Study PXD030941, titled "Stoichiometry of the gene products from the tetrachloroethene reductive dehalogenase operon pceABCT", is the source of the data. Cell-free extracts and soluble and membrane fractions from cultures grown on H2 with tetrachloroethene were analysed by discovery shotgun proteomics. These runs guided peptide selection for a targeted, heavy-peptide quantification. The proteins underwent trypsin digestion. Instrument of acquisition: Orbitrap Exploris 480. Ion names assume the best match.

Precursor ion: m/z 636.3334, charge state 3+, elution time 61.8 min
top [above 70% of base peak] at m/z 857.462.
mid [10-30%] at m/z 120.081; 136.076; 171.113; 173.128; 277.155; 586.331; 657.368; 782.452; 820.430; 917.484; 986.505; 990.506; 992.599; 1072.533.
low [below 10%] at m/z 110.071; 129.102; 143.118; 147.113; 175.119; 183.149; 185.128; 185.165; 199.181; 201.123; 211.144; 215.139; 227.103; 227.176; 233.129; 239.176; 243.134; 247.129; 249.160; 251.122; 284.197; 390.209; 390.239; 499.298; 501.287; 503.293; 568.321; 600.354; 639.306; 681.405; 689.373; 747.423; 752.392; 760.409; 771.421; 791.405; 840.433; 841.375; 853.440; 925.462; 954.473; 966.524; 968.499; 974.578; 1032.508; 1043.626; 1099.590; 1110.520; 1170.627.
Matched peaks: y_1 175.12 | y_4 499.30 | y_5 586.33 | y_6 657.37 | y_7 820.43 | y_8 917.48 | y_9 1032.51 | b_4 501.29 | b_5 600.35 | b_6 747.42 | b_8 990.51 | y_5-18 568.32 | b_7-18 857.46 | b_13-18^2+ 752.39 | int(SL-28) 173.13 | int(SL) 201.12 | imm. F 120.08 | imm. Y 136.08
Match: KMQIVFQDPYASLNPR
Probability correct: 99%
Mods: none
Calculated monoisotopic mass: 1905.9771 Da
Mass error: +0.7 ppm
Intensity explained: 47%
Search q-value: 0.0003
Order not shown by the fragments: K1-I4, L13-P15